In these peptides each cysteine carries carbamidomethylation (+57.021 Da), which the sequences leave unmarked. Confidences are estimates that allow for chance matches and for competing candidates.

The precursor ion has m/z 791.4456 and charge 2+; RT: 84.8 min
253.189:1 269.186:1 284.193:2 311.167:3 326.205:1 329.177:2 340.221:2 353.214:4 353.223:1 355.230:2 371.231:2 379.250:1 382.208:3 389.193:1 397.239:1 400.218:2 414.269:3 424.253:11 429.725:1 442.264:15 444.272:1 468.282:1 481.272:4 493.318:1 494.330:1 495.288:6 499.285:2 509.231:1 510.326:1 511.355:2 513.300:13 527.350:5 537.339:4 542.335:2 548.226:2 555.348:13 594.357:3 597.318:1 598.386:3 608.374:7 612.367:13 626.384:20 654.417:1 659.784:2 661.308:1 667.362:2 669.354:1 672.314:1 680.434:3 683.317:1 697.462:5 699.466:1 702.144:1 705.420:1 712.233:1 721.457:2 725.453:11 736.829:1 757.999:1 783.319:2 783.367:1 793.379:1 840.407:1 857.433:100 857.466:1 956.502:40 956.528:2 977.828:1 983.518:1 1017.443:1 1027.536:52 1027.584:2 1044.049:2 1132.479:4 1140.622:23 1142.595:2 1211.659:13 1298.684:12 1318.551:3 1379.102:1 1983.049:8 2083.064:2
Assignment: GLISALAVPVLEEDR, probability 0.80; alternatively GIISALAVPVLEEDR, probability 0.20
Fragment matches under the best match:
- 548.226: y4
- 661.308: y5
- 857.433: y7
- 956.502: y8
- 1027.536: y9
- 1140.622: y10
- 1211.659: y11
- 1298.684: y12
- 284.193: b3
- 371.231: b4
- 442.264: b5
- 555.348: b6
- 626.384: b7
- 725.453: b8
- 840.407: y7-17
- 424.253: b5-18
- 537.339: b6-18
- 608.374: b7-18
- 414.269: a5
- 527.350: a6
- 598.386: a7
- 697.462: a8
- 355.230: internal ALAV
- 683.317: internal PVLEED

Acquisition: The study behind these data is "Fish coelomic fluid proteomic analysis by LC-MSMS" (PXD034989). Proteins were cut into peptides with trypsin. Instrument for these spectra: timsTOF Pro.